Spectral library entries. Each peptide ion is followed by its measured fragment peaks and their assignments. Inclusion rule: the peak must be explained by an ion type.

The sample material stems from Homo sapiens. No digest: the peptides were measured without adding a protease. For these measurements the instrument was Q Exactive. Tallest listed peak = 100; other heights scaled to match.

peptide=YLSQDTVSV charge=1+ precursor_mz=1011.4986
[72.081, 25.7] [imm(V)]
[86.096, 33.5] [imm(L/I)]
[101.071, 31.3] [imm(Q)]
[136.075, 91.4] [imm(Y)]
[205.117, 13.0] [y2]
[249.159, 95.4] [a2]
[277.153, 87.7] [b2]
[298.139, 64.2] [int(DTV-H2O)]
[316.149, 18.4] [int(DTV)]
[329.179, 12.9] [int(LSQ)]
[331.124, 100.0] [int(SQD)]
[364.185, 27.2] [b3]
[432.171, 41.4] [int(SQDT)]
[607.269, 13.9] [b5]
[690.304, 12.2] [b6-H2O]
Match probability: 98%

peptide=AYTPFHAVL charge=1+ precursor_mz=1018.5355
[110.071, 100.0] [imm(H)]
[120.081, 6.3] [imm(F)]
[136.076, 5.8] [imm(Y)]
[207.112, 10.8] [a2]
[235.107, 14.7] [b2]
[308.171, 20.2] [int(HAV)]
[336.153, 13.5] [b3]
[382.187, 36.0] [int(PFH)]
[421.255, 5.8] [y4-H2O]
[439.265, 25.6] [y4]
[453.224, 43.8] [int(PFHA)]
[483.234, 10.4] [int(TPFH)]
[552.290, 23.8] [int(PFHAV)]
[683.387, 10.3] [y6]
[689.338, 11.8] [a6]
[699.324, 11.6] [b6-H2O]
[717.334, 19.1] [b6]
[760.375, 15.5] [a7]
[770.361, 9.6] [b7-H2O]
[788.370, 24.7] [b7]
Match probability: 99%

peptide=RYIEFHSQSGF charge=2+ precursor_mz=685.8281
[101.071, 17.1] [imm(Q)]
[110.071, 100.0] [imm(H)]
[120.081, 31.8] [imm(F)]
[136.076, 14.3] [imm(Y)]
[166.086, 17.7] [y1]
[223.108, 13.7] [y2]
[562.298, 29.7] [b4]
[681.374, 14.8] [a5]
[709.364, 59.7] [b5]
[818.432, 42.9] [a6]
[846.424, 69.0] [b6]
[915.447, 45.0] [b7-H2O]
[933.459, 50.6] [b7]
[1043.507, 29.2] [b8-H2O]
[1061.528, 20.0] [b8]
[1130.537, 11.2] [b9-H2O]
[1148.541, 11.7] [b9]
Match probability: 99%

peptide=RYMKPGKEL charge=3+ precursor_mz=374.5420
[84.081, 100.0] [imm(K-NH3)]
[86.097, 98.8] [imm(L/I)]
[104.053, 17.8] [imm(M)]
[112.087, 7.2] [imm(R-NH3)]
[132.102, 17.8] [y1]
[136.076, 16.5] [imm(Y)]
[283.176, 15.6] [int(KPG)]
[320.172, 18.0] [b2]
[412.219, 15.2] [int(PGKE)]
[423.217, 33.3] [a3]
[451.212, 20.6] [b3]
[543.311, 33.1] [y5]
[579.308, 18.3] [b4]
[861.473, 20.5] [b7]
Match probability: 99%